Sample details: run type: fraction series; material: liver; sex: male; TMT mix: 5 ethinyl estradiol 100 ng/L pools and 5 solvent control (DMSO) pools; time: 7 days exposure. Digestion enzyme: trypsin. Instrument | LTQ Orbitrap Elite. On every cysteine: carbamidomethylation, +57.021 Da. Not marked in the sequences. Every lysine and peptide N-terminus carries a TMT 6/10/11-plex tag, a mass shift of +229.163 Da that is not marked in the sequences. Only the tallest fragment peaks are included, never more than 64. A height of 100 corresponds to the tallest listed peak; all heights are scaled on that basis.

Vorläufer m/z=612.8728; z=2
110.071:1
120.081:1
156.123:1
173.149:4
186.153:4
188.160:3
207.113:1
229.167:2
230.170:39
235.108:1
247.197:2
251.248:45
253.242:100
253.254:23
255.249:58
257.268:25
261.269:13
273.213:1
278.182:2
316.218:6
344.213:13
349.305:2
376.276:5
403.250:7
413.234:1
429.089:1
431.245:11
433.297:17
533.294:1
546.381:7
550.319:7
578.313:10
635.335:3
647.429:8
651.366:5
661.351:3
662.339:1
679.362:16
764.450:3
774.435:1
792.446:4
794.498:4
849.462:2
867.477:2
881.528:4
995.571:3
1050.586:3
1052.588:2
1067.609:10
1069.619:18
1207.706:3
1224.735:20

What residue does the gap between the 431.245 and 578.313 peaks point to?
They sit 147.068 apart, and that matches phenylalanine (F) (residue mass 147.068).

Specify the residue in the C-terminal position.
Lysine, written K.

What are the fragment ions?
120.081 is immonium F | 230.170 is cleaved tag | 316.218 is a1 | 344.213 is b1 | 376.276 is y1 | 403.250 is a2 | 413.234 is b2-H2O | 431.245 is b2 | 433.297 is y2 | 546.381 is y3 | 550.319 is a3 | 578.313 is b3 | 647.429 is y4 | 651.366 is a4 | 661.351 is b4-H2O | 662.339 is b4-NH3 | 679.362 is b4 | 764.450 is a5 | 774.435 is b5-H2O | 792.446 is b5 | 794.498 is y5 | 849.462 is b6 | 881.528 is y6 | 1224.735 is precursor

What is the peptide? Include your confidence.
NSFTIGK 99%

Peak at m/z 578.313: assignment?
m/z 578.313 is due to b3, that is, the first 3 residues (NSF), charge 1+.

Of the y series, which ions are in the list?
y1, y2, y3, y4, y5 and y6.

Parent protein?
Fatty acid-binding protein, liver-type (A0A3Q2DFZ8), residues 61 to 67 (shared; other genes: 2).